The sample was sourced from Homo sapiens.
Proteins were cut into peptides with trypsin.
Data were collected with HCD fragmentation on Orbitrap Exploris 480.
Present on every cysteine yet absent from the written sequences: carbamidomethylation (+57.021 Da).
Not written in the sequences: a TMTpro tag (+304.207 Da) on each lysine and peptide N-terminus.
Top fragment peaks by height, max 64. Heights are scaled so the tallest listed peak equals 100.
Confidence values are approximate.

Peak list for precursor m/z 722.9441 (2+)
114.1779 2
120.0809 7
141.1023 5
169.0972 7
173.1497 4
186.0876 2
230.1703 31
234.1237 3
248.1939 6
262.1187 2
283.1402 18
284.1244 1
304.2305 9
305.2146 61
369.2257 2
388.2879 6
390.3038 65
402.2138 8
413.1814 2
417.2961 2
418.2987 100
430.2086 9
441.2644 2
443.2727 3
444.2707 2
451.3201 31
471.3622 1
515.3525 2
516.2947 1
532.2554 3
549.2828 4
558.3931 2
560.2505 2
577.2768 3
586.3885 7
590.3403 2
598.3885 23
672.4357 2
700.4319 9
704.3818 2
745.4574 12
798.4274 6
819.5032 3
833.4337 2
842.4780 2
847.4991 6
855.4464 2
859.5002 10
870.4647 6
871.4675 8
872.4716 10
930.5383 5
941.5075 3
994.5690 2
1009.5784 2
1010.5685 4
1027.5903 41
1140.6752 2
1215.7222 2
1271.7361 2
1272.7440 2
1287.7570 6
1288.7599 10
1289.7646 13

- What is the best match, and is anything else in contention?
  LPANFFK
Estimated confidence: secure, 99%

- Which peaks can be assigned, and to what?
  y1: 451.32
y2: 598.39
y3: 745.46
y4: 859.50
y5: 930.54
y6: 1027.59
b1: 418.30
b2: 515.35
b3: 586.39
b4: 700.43
b5: 847.50
b6: 994.57
y4-NH3: 842.48
y6-NH3: 1010.57
a1: 390.30
a3: 558.39
a4: 672.44
a5: 819.50
int(PA-CO): 141.10
int(PA): 169.10
int(AN): 186.09
int(NF-CO): 234.12
int(NF): 262.12
int(PAN): 283.14
int(PANF): 430.21
int(PANFF): 577.28
imm F: 120.08
tag ion: 305.21

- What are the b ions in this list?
  b1, b2, b3, b4, b5 and b6.

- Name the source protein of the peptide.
  C->U-editing enzyme APOBEC-2 (APOBEC2, Q9Y235), residues 47 to 53.

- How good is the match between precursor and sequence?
  Expected m/z 722.9440; deviation +0.1 ppm.

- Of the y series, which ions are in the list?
  y1, y2, y3, y4, y5 and y6.